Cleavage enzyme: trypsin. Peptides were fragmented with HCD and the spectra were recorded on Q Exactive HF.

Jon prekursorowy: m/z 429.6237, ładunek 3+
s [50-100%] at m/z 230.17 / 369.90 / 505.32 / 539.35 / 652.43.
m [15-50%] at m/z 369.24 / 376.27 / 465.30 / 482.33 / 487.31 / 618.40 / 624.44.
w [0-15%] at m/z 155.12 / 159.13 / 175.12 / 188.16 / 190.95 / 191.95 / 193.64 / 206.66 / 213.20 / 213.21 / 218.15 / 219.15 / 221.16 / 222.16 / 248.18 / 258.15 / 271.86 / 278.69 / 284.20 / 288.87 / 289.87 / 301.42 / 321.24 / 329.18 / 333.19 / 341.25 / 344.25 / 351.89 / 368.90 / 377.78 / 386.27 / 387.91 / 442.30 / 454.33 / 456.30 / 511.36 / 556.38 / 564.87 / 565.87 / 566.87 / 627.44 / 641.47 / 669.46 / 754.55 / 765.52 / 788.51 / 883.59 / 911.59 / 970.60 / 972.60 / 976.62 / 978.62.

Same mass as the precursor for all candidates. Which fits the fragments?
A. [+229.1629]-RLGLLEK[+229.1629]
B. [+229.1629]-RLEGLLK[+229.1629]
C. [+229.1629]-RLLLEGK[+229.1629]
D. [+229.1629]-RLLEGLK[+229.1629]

A, [+229.1629]-RLGLLEK[+229.1629]. Ion matches (b and y): 11 for A, 6 for B, 6 for C and 6 for D.

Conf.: almost certain, 99%
Marked peaks: 193.64 [b1++]; 230.17 [intact tag]; 278.69 [b3++]; 284.20 [int(LGL)]; 376.27 [y1]; 386.27 [b1]; 456.30 [b6++]; 482.33 [b2-NH3]; 487.31 [y2-H2O]; 505.32 [y2]; 539.35 [b3-NH3]; 556.38 [b3]; 618.40 [y3]; 641.47 [a4]; 652.43 [b4-NH3]; 669.46 [b4]; 765.52 [b5-NH3]; 788.51 [y5]; 883.59 [a6]; 911.59 [b6]